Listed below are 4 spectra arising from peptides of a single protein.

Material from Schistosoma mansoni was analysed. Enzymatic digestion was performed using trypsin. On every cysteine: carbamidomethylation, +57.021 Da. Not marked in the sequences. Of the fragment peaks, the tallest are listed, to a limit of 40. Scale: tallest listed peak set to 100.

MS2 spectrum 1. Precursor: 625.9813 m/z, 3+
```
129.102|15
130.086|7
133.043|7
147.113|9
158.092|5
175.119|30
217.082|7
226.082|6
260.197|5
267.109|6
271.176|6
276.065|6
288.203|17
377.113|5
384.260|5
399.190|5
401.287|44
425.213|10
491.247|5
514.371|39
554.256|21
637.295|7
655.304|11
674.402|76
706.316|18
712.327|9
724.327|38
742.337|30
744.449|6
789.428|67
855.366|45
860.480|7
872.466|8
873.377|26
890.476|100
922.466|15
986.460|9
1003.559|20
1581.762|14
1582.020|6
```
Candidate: SSIHETSMLTDCILLR (99%)
Peak identities:
  133.043 Imm-C(cam)
  158.092 y1-NH3
  175.119 y1
  217.082 int TD
  267.109 int HE
  271.176 y2-NH3
  276.065 int DC
  288.203 y2
  377.113 int TDC
  384.260 y3-NH3
  401.287 y3
  425.213 b4
  514.371 y4
  554.256 b5
  637.295 b6-H2O
  655.304 b6
  674.402 y5
  724.327 b7-H2O
  742.337 b7
  789.428 y6
  855.366 b8-H2O
  872.466 y7-H2O
  873.377 b8
  890.476 y7
  986.460 b9
  1003.559 y8

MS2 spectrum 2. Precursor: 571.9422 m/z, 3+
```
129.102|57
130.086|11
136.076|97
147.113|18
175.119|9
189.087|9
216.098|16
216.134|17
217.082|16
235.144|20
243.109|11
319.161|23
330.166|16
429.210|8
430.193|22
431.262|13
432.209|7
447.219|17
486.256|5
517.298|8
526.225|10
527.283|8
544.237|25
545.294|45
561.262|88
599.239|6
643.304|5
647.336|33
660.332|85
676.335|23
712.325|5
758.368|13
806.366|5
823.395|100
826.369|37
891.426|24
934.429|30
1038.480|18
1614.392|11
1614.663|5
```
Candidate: SKSEIMSQYVNQGDK (99%)
Peak identities:
  129.102 y1-H2O
  130.086 y1-NH3
  136.076 Imm-Y
  147.113 y1
  189.087 int SE-CO
  216.098 int SQ
  216.134 b2
  217.082 int SE
  243.109 int NQ
  319.161 y3
  330.166 int SEI
  429.210 y4-H2O
  430.193 y4-NH3
  432.209 b4
  447.219 y4
  517.298 a5
  527.283 b5-H2O
  544.237 y5-NH3
  545.294 b5
  561.262 y5
  643.304 y6-NH3
  660.332 y6
  676.335 b6
  806.366 y7-NH3
  823.395 y7
  891.426 b8
  934.429 y8-NH3
  1038.480 y9

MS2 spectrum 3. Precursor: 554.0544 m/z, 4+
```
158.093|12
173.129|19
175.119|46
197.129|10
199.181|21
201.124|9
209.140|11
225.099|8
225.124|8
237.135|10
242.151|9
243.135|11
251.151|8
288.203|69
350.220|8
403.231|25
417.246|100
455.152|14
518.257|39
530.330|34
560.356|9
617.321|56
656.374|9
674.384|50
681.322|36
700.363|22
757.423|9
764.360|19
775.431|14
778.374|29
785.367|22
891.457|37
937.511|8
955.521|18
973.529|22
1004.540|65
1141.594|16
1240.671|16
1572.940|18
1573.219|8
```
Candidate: LLSHDDPLIHVPTTGSIELR (99%)
Peak identities:
  158.093 y1-NH3
  173.129 int LS-CO
  175.119 y1
  197.129 int VP
  199.181 a2
  201.124 int LS
  209.140 int HV-CO
  225.099 int SH
  225.124 int IE-H2O
  237.135 int HV
  243.135 int IE
  251.151 int IH
  288.203 y2
  350.220 int IHV
  417.246 y3
  455.152 int SHDD
  530.330 y4
  560.356 int PLIHV
  656.374 y6-H2O
  674.384 y6
  681.322 b6
  757.423 y7-H2O
  775.431 y7
  778.374 b7
  891.457 b8
  955.521 y9-H2O
  973.529 y9
  1004.540 b9
  1141.594 b10
  1240.671 b11
Further peaks fit a co-eluting peptide: LQGELEDLM[Oxidation]VDVER, 3+, precursor 554.61. Ions: b2 242.151, y3 403.231, y4 518.257, y6 764.360, b7 785.367

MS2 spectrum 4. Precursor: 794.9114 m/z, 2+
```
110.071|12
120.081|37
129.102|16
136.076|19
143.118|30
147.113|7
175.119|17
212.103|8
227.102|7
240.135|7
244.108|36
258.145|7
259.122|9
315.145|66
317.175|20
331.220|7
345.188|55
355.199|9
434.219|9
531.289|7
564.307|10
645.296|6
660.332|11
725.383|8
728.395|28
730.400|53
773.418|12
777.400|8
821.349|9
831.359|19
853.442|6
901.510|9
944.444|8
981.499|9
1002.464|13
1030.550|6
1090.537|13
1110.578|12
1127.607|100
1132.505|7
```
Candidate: WGAFPEKLEQQQK (99%)
Peak identities:
  120.081 Imm-F
  129.102 y1-H2O
  147.113 y1
  227.102 int PE
  244.108 b2
  258.145 y2-NH3
  315.145 b3
  355.199 int PEK
  531.289 y4
  564.307 y9^2+
  660.332 y5
  725.383 int PEKLEQ
  773.418 y6
  901.510 y7
  1030.550 y8
  1110.578 y9-NH3
  1127.607 y9

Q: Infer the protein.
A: TGc domain-containing protein (A0A5K4F232).

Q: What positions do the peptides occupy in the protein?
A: SSIHETSMLTDCILLR (597-612), LLSHDDPLIHVPTTGSIELR (709-728), SKSEIMSQYVNQGDK (732-746), WGAFPEKLEQQQK (888-900).

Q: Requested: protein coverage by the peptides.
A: Out of 917 residues, 64; that is 7%.